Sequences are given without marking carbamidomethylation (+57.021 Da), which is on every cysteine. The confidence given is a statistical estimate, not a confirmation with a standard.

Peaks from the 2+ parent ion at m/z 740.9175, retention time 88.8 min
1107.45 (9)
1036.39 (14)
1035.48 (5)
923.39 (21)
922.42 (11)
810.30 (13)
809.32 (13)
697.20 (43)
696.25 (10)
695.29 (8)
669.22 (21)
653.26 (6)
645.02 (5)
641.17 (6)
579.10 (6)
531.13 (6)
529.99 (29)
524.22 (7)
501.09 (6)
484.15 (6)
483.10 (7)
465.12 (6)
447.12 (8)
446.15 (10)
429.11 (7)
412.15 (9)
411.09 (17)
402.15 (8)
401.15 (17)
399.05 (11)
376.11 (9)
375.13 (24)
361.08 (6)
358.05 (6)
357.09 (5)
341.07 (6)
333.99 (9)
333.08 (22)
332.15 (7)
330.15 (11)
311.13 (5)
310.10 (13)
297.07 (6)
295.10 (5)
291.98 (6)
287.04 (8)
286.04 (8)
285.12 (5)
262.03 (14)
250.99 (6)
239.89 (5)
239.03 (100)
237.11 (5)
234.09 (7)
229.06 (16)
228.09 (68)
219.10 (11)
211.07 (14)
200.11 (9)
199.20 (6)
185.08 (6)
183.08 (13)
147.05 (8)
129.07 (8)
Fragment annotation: y1 147.05, y2 310.10, y3 411.09, y4 524.22, y6 695.29, y7 809.32, y8 922.42, y9 1035.48, b2 228.09, b3 375.13, b4 446.15, y1-H2O 129.07, b2-NH3 211.07, b3-H2O 357.09, b3-NH3 358.05, b4-NH3 429.11, a2 200.11, b3 M+1 376.11
Suggested sequence: INFAIINGNLTYK [secure, 99%]
Modified residues: none | Molecular formula: C69H109N17O19 | Calculated mass: 1479.8086 Da | Precursor mass error: +8.0 ppm | Matched intensity: 30% | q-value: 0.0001 | Precursor neutral mass: 1479.820 Da | Order not fixed by the main ion series: I1-N2, G8-N9

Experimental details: Species in the dataset: Vibrio cholerae O1 biovar El Tor str. N16961 and Vibrio phage ICP1_2006_E. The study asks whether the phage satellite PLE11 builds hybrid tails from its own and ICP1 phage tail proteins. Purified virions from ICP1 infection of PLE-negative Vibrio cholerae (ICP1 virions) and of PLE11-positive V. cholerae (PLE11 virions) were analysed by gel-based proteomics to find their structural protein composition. Sample conditions: strain: ICP1_2006_Dha_E deltaCRISPR deltacas2-3; material: purified ICP1 virions; genotype: PLE-negative host; treatment: infection with ICP1_2006_Dha_E deltaCRISPR deltacas2-3 at MOI 2.5. Protease: trypsin. The measurements used Orbitrap Fusion Lumos as the mass spectrometer and HCD for fragmentation. Expect fragment mass errors of up to 0.5 m/z.